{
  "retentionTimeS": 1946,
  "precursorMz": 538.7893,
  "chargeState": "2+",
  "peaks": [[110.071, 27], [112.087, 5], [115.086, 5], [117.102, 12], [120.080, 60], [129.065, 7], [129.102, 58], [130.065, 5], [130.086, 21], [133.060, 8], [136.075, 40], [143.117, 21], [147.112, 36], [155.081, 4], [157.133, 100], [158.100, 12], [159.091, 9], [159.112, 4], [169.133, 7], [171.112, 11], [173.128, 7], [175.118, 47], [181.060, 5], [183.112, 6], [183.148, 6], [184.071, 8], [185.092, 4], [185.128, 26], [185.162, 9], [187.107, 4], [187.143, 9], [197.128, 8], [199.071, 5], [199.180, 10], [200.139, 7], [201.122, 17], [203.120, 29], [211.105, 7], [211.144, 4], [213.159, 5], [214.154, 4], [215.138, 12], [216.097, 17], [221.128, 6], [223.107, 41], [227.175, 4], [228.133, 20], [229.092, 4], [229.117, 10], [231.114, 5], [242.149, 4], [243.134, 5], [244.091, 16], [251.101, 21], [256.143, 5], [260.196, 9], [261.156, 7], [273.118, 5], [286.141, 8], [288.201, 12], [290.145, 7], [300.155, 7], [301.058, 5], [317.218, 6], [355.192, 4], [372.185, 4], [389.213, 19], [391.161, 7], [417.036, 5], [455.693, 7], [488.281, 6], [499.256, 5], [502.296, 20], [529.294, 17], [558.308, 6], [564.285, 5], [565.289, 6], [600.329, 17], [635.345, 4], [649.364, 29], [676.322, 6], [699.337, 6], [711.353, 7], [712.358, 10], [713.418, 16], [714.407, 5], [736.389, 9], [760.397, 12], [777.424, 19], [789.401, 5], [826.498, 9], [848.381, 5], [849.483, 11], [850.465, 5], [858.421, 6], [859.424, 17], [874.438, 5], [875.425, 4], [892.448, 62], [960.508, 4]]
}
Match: AIDQFIVDR
Confidence in the match: 99%
Mods: none
Calculated monoisotopic mass: 1075.5662 Da
Precursor error: -2.0 ppm
Explained intensity: 34%
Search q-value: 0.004
Observed mass: 1075.564 Da
Marked peaks: 112.087 = immonium R-NH3; 120.080 = immonium F; 157.133 = a2; 175.118 = y1; 185.128 = b2; 273.118 = y2-NH3; 290.145 = y2; 300.155 = b3; 372.185 = y3-NH3; 389.213 = y3; 391.161 = internal-DQF; 488.281 = internal-QFIV; 502.296 = y4; 649.364 = y5; 760.397 = y6-NH3; 777.424 = y6; 874.438 = y7-H2O; 875.425 = y7-NH3; 892.448 = y7

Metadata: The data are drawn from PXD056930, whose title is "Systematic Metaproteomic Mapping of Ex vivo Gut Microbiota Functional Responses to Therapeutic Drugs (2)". Recorded for this sample: organism: human gut metagenome; material: feces (ex vivo cultured gut microbiota). Cleavage enzyme: trypsin. Spectra were acquired by HCD fragmentation; the instrument was Orbitrap Exploris 480.